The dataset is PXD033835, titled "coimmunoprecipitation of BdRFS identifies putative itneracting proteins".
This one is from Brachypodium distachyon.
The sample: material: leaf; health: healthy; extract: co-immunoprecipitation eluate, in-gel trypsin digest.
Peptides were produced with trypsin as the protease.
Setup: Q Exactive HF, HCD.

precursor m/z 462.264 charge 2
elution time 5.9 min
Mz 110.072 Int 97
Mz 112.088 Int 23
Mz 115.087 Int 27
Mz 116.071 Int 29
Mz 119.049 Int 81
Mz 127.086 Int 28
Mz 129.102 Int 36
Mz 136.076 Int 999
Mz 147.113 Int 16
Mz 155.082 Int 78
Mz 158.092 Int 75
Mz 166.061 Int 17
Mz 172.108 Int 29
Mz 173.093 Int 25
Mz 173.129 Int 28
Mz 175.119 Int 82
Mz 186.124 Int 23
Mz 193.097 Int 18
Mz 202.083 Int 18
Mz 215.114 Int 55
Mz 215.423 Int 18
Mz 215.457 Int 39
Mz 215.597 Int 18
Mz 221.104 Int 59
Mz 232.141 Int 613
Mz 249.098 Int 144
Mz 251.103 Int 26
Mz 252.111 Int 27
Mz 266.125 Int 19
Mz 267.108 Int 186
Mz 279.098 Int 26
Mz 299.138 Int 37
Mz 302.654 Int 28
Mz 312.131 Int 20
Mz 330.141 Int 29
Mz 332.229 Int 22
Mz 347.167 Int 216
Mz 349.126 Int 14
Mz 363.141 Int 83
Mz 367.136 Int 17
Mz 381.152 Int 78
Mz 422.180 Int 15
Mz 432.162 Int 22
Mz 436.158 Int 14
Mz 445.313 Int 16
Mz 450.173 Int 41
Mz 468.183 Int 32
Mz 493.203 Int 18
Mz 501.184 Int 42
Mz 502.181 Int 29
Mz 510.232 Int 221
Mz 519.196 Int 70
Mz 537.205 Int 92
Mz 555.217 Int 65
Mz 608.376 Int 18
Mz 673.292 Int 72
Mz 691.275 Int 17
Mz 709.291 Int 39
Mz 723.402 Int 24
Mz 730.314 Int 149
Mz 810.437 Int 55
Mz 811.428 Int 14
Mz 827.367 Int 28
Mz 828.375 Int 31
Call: LSDYIGKK (confidence 0.99)
Mods: none; Chemical formula: C42H70N10O13; Calculated monoisotopic mass: 922.5124 Da; Cleavages seen: 6 of 7; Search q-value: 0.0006; Residues whose order the peaks leave open: G6-K7
Fragment ions:
* 136.076 = immonium Y
* 810.437 = y7
* 129.102 = y1-H2O
* 173.129 = a2
* 723.402 = y6
* 332.229 = y3
* 608.376 = y5
* 445.313 = y4
* 147.113 = y1
Apparently also in the isolation window: EHNSSPGYYDGR, charge 3, m/z 461.20; its peaks: y1 175.119, y2 232.141, b2 267.108, y3 347.167, b3 381.152, b4 468.183, y4 510.232, b5 555.217, y5 673.292, b7 709.291, y6 730.314, y7 827.367